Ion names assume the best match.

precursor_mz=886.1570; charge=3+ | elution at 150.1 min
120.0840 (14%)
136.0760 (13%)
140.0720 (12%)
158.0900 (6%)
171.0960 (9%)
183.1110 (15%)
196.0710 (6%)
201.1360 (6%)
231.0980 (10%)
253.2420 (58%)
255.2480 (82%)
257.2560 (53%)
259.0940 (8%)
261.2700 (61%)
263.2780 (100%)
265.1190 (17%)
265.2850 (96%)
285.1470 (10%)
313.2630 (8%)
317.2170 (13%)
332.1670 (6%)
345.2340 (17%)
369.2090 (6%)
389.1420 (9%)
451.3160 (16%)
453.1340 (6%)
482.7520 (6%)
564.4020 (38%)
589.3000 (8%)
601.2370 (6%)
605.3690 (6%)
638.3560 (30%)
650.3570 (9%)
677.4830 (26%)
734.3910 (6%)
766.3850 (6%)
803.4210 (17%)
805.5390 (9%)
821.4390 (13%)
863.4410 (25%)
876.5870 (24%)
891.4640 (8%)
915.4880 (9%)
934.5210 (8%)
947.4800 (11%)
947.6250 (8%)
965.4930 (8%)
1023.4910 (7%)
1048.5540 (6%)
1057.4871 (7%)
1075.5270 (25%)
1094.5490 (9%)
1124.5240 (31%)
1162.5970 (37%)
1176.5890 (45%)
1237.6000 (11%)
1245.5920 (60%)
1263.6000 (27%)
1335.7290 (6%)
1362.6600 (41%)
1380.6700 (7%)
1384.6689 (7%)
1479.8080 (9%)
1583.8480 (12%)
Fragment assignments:
b8-H2O	1176.5890
b10-H2O	1362.6600
y2	564.4020
b9-H2O	1263.6000
y3	677.4830
b5	863.4410
b7-H2O	1075.5270
y5	876.5870
y1	451.3160
b6-NH3	947.4800
b18-H2O++	1094.5490
y4	805.5390
y6	947.6250
b10	1380.6700
b6++	482.7520
Proposed peptide: (ac)-SDK(tmtpro)DATETSVVTEAAQILK(tmtpro) - very high, 99%
Mods: acetylation on the N-terminus, a TMTpro tag on K3 and a TMTpro tag on K19; Elemental formula: C102[13C]14H196N24[15N]4O41; Calculated monoisotopic mass: 2655.4464 Da; Share of listed intensity explained: 25%; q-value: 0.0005
Likely interfering peptide: (tmtpro)-SVNESLNNLFITEEDYQALR (3+), giving y5 650.3570, b7 1048.5540, y9 1124.5240, b8 1162.5970, y10 1237.6000, y11 1384.6689

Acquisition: Sample: Cricetulus griseus. Recorded for this sample: run type: fraction series; strain: CHO-K1 GS; material: cells; extract: tryptic peptides, high pH reversed-phase fraction; fraction: fraction 2. Protease used: trypsin. The instrument was timsTOF Pro.